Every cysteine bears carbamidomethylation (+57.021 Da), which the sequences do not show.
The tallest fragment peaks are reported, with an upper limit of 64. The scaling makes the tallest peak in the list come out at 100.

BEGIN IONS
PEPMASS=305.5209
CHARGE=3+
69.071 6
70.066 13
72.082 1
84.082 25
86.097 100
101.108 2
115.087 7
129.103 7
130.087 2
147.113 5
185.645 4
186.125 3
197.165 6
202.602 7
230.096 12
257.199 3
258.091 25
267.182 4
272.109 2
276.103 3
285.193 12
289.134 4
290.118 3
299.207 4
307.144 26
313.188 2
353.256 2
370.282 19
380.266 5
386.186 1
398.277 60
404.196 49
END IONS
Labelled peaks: y1 (147.113); y2 (307.144); y3 (404.196); y3^2+ (202.602); b2 (186.125); b3 (285.193); b4 (398.277); y1-H2O (129.103); y1-NH3 (130.087); y2-H2O (289.134); y2-NH3 (290.118); y3-H2O (386.186); b3-H2O (267.182); b4-H2O (380.266); a1 (101.108); a3 (257.199); a4 (370.282); int PC-CO (230.096); int PC (258.091); Imm-P (70.066); Imm-V (72.082); Imm-K-NH3 (84.082); Imm-L/I (86.097)
Proposed peptide: KGVIIPCK
Certainty: confident, 99%
Mods: only the fixed ones | Elemental formula: C41H75N11O10S | Precursor mass error: -1.1 ppm | Share of listed intensity explained: 92% | Organism: Sordaria macrospora | Measured neutral mass: 913.541 Da | Order not fixed by the main ion series: K1-G2

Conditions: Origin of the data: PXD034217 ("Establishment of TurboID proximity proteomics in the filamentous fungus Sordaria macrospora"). Species sampled: Sordaria macrospora. Conditions of this sample: material: mycelium; medium: Sordaria Westergaard's medium with 50 nM biotin and 40 mg/L arginine; time: 4 days growth; treatment: biotin boost 10 µM, 30 min; extract: biotin affinity purification (Strep-Tactin). Digestion: trypsin. Spectra from Q Exactive HF. Fragments with a clear isotope pattern were recalculated as singly charged ions.